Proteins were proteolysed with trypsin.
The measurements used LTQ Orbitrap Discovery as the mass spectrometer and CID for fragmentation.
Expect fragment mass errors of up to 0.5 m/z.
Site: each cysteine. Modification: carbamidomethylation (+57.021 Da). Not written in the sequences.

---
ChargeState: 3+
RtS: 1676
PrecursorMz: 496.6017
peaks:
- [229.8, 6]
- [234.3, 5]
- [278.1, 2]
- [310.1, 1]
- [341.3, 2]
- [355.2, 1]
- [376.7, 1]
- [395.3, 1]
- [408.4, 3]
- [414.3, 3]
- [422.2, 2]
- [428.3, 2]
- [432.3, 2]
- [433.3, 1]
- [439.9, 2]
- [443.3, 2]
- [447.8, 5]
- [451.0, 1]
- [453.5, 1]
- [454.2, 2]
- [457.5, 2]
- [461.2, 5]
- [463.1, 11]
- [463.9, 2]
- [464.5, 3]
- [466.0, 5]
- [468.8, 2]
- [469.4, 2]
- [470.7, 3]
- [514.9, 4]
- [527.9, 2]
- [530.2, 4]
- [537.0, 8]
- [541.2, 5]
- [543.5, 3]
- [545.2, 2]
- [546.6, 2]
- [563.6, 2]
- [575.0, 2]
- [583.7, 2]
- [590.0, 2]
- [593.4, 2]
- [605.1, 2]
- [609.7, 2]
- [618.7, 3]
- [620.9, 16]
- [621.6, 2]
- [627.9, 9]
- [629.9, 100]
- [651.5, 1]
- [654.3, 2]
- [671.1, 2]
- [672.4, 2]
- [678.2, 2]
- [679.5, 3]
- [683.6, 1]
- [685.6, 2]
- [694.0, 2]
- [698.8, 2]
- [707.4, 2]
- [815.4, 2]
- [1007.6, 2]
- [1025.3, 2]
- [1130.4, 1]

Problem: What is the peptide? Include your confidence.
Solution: {"TQWEKPQVKESK": 0.99}

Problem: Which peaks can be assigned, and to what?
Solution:
mz,ion
408.4,y7^2
463.1,y11^3
527.9,y9-18^2
537.0,y9^2
545.2,b4
563.6,b9^2
620.9,y10-18^2
627.9,b10^2
629.9,y10^2
815.4,y7

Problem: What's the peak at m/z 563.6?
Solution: The ion b9^2 gives the peak at m/z 563.6; it corresponds to the first 9 residues (TQWEKPQVK), charge 2+.

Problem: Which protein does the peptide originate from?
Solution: Ryanodine receptor 2 (Ryr2, E9Q401), residues 4157 to 4168; number of other genes with the same peptide: 1.